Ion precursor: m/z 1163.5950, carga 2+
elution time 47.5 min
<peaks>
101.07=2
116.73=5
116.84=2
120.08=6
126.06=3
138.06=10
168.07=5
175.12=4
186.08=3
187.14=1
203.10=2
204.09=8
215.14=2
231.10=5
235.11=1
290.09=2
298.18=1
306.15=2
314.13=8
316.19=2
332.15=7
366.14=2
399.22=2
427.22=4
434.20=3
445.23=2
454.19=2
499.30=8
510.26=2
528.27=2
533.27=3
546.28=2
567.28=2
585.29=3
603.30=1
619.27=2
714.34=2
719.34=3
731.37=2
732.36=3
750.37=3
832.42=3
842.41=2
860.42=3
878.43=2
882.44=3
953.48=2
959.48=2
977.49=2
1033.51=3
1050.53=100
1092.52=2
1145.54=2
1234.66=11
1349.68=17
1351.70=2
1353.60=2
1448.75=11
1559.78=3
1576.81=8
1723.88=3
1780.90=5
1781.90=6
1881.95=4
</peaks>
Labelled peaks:
175.12 y1 +R
499.30 y4 +PVQ
882.44 y8
953.48 y9 +A
1050.53 y10 +P
1234.66 y12 +AI
1349.68 y13 +D
1448.75 y14 +V
1576.81 y15 +Q
1723.88 y16 +F
1780.90 y17 +G
1881.95 y18 +T
231.10 b2 +TE
332.15 b3 +T
445.23 b4 +I
546.28 b5 +T
603.30 b6 +G
750.37 b7 +F
878.43 b8 +Q
977.49 b9 +V
1092.52 b10 +D
1033.51 y10-NH3
1559.78 y15-NH3
314.13 b3-H2O
427.22 b4-H2O
528.27 b5-H2O
585.29 b6-H2O
732.36 b7-H2O
860.42 b8-H2O
959.48 b9-H2O
1145.54 b11-H2O
203.10 a2
187.14 int(TI-CO)
215.14 int(TI)
298.18 int(TPV)
306.15 int(TGF)
316.19 int(TIT)
399.22 int(VDAI)
434.20 int(TGFQ)
101.07 imm(Q)
120.08 imm(F)
1781.90 y17 M+1
Possible identities:
* TETITGFQVDAIPAN[Ammonia-loss]GQTPVQR	0.25
* TETITGFQVDAIPANGQ[Ammonia-loss]TPVQR	0.15
Observed mass: 2325.175 Da

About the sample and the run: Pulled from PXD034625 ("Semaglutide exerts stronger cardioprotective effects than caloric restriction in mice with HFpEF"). Source species: Mus musculus. Sample conditions: material: blood plasma. Protease for the digest: trypsin. The fragments were produced by HCD.